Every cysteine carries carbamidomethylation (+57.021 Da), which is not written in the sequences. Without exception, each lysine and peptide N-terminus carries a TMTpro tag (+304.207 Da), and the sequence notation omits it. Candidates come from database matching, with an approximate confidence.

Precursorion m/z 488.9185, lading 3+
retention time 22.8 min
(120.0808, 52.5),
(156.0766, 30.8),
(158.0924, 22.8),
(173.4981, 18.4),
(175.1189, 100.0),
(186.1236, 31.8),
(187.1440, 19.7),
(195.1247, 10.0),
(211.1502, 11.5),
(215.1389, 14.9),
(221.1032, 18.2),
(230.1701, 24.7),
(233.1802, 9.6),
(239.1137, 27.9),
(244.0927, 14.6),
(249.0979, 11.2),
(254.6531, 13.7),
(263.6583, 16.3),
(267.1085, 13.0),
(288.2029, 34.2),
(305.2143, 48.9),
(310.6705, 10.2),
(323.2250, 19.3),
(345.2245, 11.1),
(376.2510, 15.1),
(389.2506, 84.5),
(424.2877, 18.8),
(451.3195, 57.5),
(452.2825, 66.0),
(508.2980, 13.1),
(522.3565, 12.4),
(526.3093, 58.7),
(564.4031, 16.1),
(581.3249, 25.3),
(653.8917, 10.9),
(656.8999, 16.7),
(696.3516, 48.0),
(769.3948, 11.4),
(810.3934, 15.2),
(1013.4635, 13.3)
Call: FEDNEHTLR
Chance of being right: 99%
Modified residues: only the fixed ones; Chemical formula: C57[13C]7H98N16[15N]2O21; Calculated mass: 1463.7329 Da; Precursor error: +0.5 ppm; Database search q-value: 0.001; Protein's organism: Rattus norvegicus
Fragment assignments: y1 (175.12), y2 (288.20), y3 (389.25), y4 (526.31), y4++ (263.66), y6 (769.39), y8 (1013.46), b1 (452.28), b2 (581.32), b3 (696.35), b4 (810.39), y1-NH3 (158.09), y3-H2O++ (186.12), y4-H2O (508.30), y4-H2O++ (254.65), a1 (424.29), int(TL-CO) (187.14), int(TL) (215.14), int(HT-H2O) (221.10), int(HT) (239.11), int(NE) (244.09), int(EH-H2O) (249.10), int(EH) (267.11), Imm-F (120.08), whole tag (305.21)

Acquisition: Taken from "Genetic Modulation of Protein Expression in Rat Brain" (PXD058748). Organism: Rattus norvegicus. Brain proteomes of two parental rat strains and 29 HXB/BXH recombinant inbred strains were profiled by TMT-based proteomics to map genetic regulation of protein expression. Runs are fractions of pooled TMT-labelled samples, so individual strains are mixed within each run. Recorded for this sample: material: whole brain. The proteins had been digested by trypsin. Fragmentation by HCD; spectra measured on Orbitrap Fusion.